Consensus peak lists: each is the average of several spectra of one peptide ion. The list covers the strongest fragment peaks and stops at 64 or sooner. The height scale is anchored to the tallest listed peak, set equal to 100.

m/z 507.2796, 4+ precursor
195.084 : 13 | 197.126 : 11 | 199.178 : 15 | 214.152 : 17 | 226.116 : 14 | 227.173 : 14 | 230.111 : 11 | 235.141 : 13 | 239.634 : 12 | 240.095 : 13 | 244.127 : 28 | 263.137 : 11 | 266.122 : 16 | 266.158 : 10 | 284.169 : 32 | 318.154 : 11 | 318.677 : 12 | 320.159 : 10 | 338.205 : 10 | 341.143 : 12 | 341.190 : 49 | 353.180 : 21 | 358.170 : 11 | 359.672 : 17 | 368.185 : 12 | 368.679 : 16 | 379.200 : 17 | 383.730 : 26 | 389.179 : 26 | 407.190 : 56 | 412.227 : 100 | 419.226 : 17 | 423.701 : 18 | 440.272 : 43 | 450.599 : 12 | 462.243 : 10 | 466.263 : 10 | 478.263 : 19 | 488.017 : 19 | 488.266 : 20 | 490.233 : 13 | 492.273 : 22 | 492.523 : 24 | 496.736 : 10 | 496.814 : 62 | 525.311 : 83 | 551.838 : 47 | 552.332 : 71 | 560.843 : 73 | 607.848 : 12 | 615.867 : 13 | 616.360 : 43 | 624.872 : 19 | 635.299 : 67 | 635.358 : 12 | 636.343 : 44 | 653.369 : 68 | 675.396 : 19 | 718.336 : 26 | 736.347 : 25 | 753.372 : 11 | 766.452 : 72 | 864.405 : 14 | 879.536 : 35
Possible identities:
#1 DK[Acetyl]YVETQQLLLQIAGHK (likely, 80%)
#2 [Acetyl]-DKYVETQQLLLQIAGHK (long shot, 15%)
These differ only in where the modification sits.
Protein match: Phosphoenolpyruvate carboxylase 1 (PEP1, P04711); Residues: 862-878; Taxon: Zea mays
Matched peaks under the best match: {"y4": 412.227, "y5": 525.311, "y10^2+": 560.843, "y7": 766.452, "y10-17^2+": 552.332, "y6": 653.369, "y9^2+": 496.814, "y3": 341.190, "y6-17": 636.343, "y8^2+": 440.272, "y11-17^2+": 616.360, "y8": 879.536, "y2": 284.169, "y7^2+": 383.730, "y11^2+": 624.872, "y12^2+": 675.396, "IAGH internal": 379.200, "b4-17^2+": 266.122, "LL-28 internal": 199.178, "LL internal": 227.173, "GH internal": 195.084, "YV-28 internal": 235.141, "y6-17^2+": 318.677, "y12^3+": 450.599, "YV internal": 263.137, "TQ internal": 230.111, "TQQ internal": 358.170, "y2-18": 266.158}

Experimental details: The sample under study is from Zea mays. Which fragmentation method? CID.